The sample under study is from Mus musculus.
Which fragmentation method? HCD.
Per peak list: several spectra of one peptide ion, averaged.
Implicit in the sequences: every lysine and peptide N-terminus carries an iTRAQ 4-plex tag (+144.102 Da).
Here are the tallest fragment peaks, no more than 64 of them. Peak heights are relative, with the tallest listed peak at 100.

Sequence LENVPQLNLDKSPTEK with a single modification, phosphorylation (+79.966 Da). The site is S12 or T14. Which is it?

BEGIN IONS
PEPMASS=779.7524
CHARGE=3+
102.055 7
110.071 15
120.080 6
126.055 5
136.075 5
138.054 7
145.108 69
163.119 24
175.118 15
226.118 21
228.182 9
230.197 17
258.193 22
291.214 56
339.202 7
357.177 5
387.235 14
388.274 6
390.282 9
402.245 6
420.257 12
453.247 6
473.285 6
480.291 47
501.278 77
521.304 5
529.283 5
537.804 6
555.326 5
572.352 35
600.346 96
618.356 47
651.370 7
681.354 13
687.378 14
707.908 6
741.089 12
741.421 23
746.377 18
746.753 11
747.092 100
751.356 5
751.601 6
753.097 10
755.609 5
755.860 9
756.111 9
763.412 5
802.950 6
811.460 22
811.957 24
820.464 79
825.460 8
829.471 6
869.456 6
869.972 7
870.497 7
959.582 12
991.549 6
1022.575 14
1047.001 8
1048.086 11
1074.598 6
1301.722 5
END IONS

y3 at 521.304 and y4 at 618.356: consistent with S12, not with T14. Modified at S12: LENVPQLNLDKS[+79.9663]PTEK.

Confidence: 99%
What each peak is:
y1: 291.214
y2: 420.257
y3: 521.304
y4: 618.356
y6^2+: 529.283
y12^2+: 869.456
b1: 258.193
b2: 387.235
b3: 501.278
b4: 600.346
b6: 825.460
y2-H2O: 402.245
y5-H3PO4: 687.378
y6-H3PO4: 959.582
y6-H3PO4^2+: 480.291
y7-H3PO4: 1074.598
y7-H3PO4^2+: 537.804
y9-H3PO4: 1301.722
y9-H3PO4^2+: 651.370
y10-H3PO4^2+: 707.908
y12-H3PO4^2+: 820.464
y15-H3PO4^2+: 991.549
b12-H3PO4^2+: 811.460
a1: 230.197
a3: 473.285
a4: 572.352
precursor-H3PO4^3+: 747.092
internal-PQ: 226.118
internal-PQL: 339.202
internal-PQLN: 453.247
internal-PQLNLD: 681.354
imm. E: 102.055
intact tag: 145.108
b12-H3PO4^2+ M+1: 811.957
y12^2+ M+1: 869.972